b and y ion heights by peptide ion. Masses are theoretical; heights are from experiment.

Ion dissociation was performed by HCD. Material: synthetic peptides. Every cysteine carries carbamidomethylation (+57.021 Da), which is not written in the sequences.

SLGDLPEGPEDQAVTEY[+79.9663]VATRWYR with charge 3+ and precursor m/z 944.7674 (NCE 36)
(175.12, 27) y1;
(201.12, 88) b2;
(258.14, 30) b3;
(338.18, 13) y2;
(373.17, 100) b4;
(486.26, 12) b5;
(524.26, 23) y3;
(680.36, 12) y4;
(712.82, 26) y10++;
(762.36, 18) y11++;
(781.41, 12) y5;
(797.87, 27) y12++;
(852.45, 14) y6;
(861.90, 17) y13++;
(919.42, 36) y14++;
(1032.46, 45) y16++;
(1060.98, 81) y17++;
(1174.02, 75) y19++;
(1194.55, 17) y8;
(1424.64, 20) y10

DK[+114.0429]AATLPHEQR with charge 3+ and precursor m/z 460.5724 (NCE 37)
(175.12, 7) y1;
(285.14, 16) y4++;
(301.15, 2) b5++;
(303.18, 14) y2;
(333.67, 41) y5++;
(358.17, 3) b2;
(390.21, 5) y6++;
(429.21, 2) b3;
(432.22, 18) y3;
(440.74, 3) y7++;
(476.25, 4) y8++;
(511.77, 4) y9++;
(569.28, 22) y4;
(601.29, 1) b5;
(666.33, 100) y5;
(779.42, 8) y6;
(880.46, 8) y7;
(951.50, 4) y8;
(1022.54, 2) y9

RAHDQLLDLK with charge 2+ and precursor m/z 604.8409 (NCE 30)
(147.11, 46) y1;
(260.20, 67) y2;
(304.65, 9) b5++;
(361.19, 17) b6++;
(365.20, 3) b3;
(375.22, 13) y3;
(475.25, 59) b8++;
(480.23, 29) b4;
(488.31, 6) y4;
(531.79, 3) b9++;
(608.29, 7) b5;
(721.37, 10) b6;
(729.45, 3) y6;
(834.46, 12) b7;
(949.48, 100) b8;
(1062.57, 21) b9

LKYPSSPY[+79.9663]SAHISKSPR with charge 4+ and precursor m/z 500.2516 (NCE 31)
(175.12, 2) y1;
(242.19, 9) b2;
(272.17, 5) y2;
(287.67, 2) y5++;
(344.21, 3) y6++;
(359.20, 6) y3;
(405.25, 10) b3;
(412.74, 5) y7++;
(441.55, 100) y11+++;
(470.56, 11) y12+++;
(487.30, 6) y4;
(491.78, 6) y9++;
(531.92, 15) y14+++;
(574.33, 25) y5;
(586.27, 7) y15+++;
(589.33, 2) b5;
(613.29, 16) y10++;
(628.97, 7) y16+++;
(661.82, 71) y11++;
(676.37, 5) b6;
(687.41, 11) y6;
(705.33, 17) y12++;
(748.85, 11) y13++;
(797.37, 13) y14++;
(824.47, 2) y7;
(895.51, 2) y8;
(982.54, 2) y9

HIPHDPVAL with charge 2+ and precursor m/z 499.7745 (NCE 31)
(132.10, 15) y1;
(203.14, 20) y2;
(243.13, 3) b4++;
(251.15, 42) b2;
(300.65, 70) b5++;
(349.17, 100) b6++;
(398.71, 90) b7++;
(399.26, 13) y4;
(434.23, 45) b8++;
(485.26, 6) b4;
(514.29, 3) y5;
(600.29, 39) b5;
(651.35, 2) y6;
(697.34, 5) b6;
(748.40, 21) y7;
(796.41, 13) b7;
(861.48, 3) y8;
(867.45, 9) b8

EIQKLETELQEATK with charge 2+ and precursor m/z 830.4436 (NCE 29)
(147.11, 15) y1;
(243.13, 14) b2;
(248.16, 30) y2;
(319.20, 26) y3;
(371.19, 29) b3;
(448.24, 20) y4;
(499.29, 9) b4;
(576.30, 16) y5;
(606.83, 2) b10++;
(612.37, 31) b5;
(645.35, 29) y11++;
(671.35, 7) b11++;
(689.38, 24) y6;
(709.38, 20) y12++;
(741.41, 14) b6;
(765.92, 8) y13++;
(818.43, 15) y7;
(842.46, 7) b7;
(919.47, 56) y8;
(971.50, 12) b8;
(1048.52, 97) y9;
(1084.59, 4) b9;
(1161.60, 100) y10;
(1212.65, 3) b10;
(1289.69, 48) y11;
(1341.69, 3) b11;
(1412.73, 3) b12;
(1417.75, 8) y12

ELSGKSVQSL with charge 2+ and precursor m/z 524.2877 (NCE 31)
(132.10, 55) y1;
(219.13, 100) y2;
(243.13, 23) b2;
(330.17, 8) b3;
(347.19, 7) y3;
(515.28, 3) b5;
(602.31, 5) b6;
(661.39, 7) y6;
(701.38, 15) b7;
(718.41, 18) y7;
(805.44, 92) y8;
(829.44, 7) b8;
(916.47, 2) b9;
(918.53, 2) y9

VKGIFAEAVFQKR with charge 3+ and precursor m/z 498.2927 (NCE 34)
(175.12, 35) y1;
(228.17, 16) b2;
(285.19, 4) b3;
(289.67, 26) y4++;
(303.21, 17) y2;
(339.21, 13) y5++;
(373.22, 2) b7++;
(374.73, 16) y6++;
(398.28, 2) b4;
(431.27, 36) y3;
(439.25, 13) y7++;
(474.77, 21) y8++;
(545.34, 3) b5;
(548.30, 41) y9++;
(578.34, 100) y4;
(604.84, 5) y10++;
(616.38, 6) b6;
(633.35, 42) y11++;
(677.41, 39) y5;
(697.40, 22) y12++;
(745.42, 9) b7;
(748.45, 44) y6;
(816.46, 11) b8;
(877.49, 33) y7;
(915.53, 2) b9;
(948.53, 27) y8;
(1095.59, 18) y9;
(1265.70, 2) y11

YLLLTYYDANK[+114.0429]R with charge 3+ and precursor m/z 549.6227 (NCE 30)
(175.12, 16) y1;
(277.15, 70) b2;
(359.19, 7) y5++;
(390.24, 20) b3;
(417.26, 12) y2;
(440.72, 19) y6++;
(522.25, 15) y7++;
(531.30, 35) y3;
(572.77, 23) y8++;
(602.34, 58) y4;
(629.31, 17) y9++;
(685.86, 12) y10++;
(717.36, 100) y5;
(880.43, 92) y6;
(1043.49, 33) y7;
(1144.54, 39) y8